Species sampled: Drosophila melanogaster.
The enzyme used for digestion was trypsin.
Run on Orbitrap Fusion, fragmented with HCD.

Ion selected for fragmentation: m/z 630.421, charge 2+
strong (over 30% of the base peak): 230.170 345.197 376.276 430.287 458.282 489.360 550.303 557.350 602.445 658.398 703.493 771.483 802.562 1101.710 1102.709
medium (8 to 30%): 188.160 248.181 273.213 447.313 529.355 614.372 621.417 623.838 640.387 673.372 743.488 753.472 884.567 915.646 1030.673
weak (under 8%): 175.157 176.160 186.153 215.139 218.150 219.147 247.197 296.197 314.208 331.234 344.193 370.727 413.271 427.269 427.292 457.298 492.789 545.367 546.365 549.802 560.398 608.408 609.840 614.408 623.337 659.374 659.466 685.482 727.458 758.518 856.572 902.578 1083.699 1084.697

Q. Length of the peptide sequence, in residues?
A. Residue count: 7.

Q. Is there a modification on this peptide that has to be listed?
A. Yes. To be listed: a TMT 6/10/11-plex tag on the N-terminus and a TMT 6/10/11-plex tag on K7.

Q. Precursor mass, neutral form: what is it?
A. Computed: 1258.827 Da. Method: (m/z − 1.00728) × 2.

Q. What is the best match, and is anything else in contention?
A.
1. (+229.16)-DLVTLLK(+229.16) (confidence 0.99)

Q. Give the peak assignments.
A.
- 376.276: y1
- 489.360: y2
- 602.445: y3
- 703.493: y4
- 802.562: y5
- 915.646: y6
- 345.197: b1
- 458.282: b2
- 557.350: b3
- 658.398: b4
- 771.483: b5
- 884.567: b6
- 685.482: y4-H2O
- 640.387: b4-H2O
- 753.472: b5-H2O
- 430.287: a2
- 529.355: a3
- 743.488: a5
- 856.572: a6
- 621.417: precursor-H2O++
- 215.139: int TL
- 296.197: int LVT-H2O
- 314.208: int LVT
- 427.292: int LVTL
- 230.170: intact tag

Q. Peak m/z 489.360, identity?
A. The identity of the m/z 489.360 peak is y2: the last 2 residues (LK), charge 1+.